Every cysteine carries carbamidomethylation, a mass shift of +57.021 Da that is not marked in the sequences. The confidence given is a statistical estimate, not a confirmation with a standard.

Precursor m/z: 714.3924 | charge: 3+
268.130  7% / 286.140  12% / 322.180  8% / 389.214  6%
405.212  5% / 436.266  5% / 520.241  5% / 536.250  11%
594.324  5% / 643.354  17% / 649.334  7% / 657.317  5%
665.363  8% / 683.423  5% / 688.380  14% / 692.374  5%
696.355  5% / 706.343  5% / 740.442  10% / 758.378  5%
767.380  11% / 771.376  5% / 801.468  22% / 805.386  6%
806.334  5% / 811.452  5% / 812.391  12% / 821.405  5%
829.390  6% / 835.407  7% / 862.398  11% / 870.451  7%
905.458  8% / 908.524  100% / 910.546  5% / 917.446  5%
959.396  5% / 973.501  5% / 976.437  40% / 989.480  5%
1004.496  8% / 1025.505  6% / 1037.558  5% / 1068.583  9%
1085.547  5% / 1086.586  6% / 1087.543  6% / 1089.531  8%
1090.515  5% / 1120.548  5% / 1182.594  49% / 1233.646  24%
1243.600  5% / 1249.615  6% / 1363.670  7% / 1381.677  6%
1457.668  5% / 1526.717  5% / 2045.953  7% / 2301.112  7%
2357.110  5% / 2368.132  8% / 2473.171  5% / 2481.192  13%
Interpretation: GDRFVIITTTEPAGPTAVAPK (good)
PTMs: none; Calculated monoisotopic mass: 2140.1528 Da; Share of listed intensity explained: 31%; Bonds covered: 6 of 20; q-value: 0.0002; Protein: Eukaryotic translation initiation factor 3 subunit B (PRT1, A0A2J8DTU9); Location: 475-495
Fragment ions: 688.38 [b6+], 692.37 [b13-H2O++], 740.44 [y8+], 801.47 [b7+], 811.45 [y9+], 905.46 [b18-NH3++], 908.52 [y10+], 1037.56 [y11+], 1086.59 [b10-H2O+], 1233.65 [b11+]

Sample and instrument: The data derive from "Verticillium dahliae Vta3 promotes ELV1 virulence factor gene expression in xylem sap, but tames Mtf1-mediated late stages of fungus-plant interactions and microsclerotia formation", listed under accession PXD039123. The sample material stems from Verticillium dahliae JR2. Conditions of this sample: strain: JR2; material: mycelium; medium: potato dextrose medium; time: 5 days growth; extract: GFP-Trap pull-down eluate. Protease used: trypsin. The measurements were made on Q Exactive HF. Where isotope peaks gave a fragment's charge, it was converted to its singly charged m/z.